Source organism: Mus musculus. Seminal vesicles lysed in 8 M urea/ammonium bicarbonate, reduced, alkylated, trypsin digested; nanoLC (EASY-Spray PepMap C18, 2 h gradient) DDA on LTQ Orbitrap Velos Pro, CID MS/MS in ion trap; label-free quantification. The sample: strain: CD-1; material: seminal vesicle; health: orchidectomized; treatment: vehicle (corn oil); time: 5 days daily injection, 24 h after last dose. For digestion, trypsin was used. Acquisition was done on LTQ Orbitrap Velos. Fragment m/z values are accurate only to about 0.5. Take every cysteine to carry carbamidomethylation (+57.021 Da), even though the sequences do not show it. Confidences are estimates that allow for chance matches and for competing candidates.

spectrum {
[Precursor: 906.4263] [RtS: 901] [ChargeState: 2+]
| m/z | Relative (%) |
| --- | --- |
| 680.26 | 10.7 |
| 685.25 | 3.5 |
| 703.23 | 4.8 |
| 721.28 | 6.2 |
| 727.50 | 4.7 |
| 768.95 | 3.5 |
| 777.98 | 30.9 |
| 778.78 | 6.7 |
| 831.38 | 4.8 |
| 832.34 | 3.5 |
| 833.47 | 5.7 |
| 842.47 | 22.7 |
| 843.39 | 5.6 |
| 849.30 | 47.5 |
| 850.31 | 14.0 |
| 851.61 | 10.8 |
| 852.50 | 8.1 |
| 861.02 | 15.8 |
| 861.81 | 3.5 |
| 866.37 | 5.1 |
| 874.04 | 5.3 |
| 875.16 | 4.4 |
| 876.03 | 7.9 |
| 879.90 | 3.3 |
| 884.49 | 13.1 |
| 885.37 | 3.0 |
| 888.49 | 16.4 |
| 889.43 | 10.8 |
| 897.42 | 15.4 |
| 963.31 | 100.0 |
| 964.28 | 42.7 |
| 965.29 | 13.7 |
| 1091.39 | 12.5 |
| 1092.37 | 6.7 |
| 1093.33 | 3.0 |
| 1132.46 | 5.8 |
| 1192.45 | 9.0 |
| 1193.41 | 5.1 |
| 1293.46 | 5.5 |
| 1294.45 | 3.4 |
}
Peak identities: 680.26 = y5; 866.37 = y7; 963.31 = y8; 1091.39 = y9; 1192.45 = y10; 1293.46 = y11; 777.98 = y13 2+; 842.47 = y14 2+; 721.28 = b6; 849.30 = b7; 1132.46 = b10; 703.23 = b6-H2O; 831.38 = b7-H2O; 897.42 = precursor-H2O 2+; 850.31 = b7 13C; 964.28 = y8 13C; 1092.37 = y9 13C; 1193.41 = y10 13C; 1294.45 = y11 13C
Candidate: KETCTTKPGETCMIR
Assignment confidence: 0.99
Next best: -
Modified residues: only the fixed ones
Chemical formula: C72H126N22O26S3
Calculated mass: 1810.8376 Da
Precursor mass error: +0.3 ppm
Bonds covered: 8 of 14
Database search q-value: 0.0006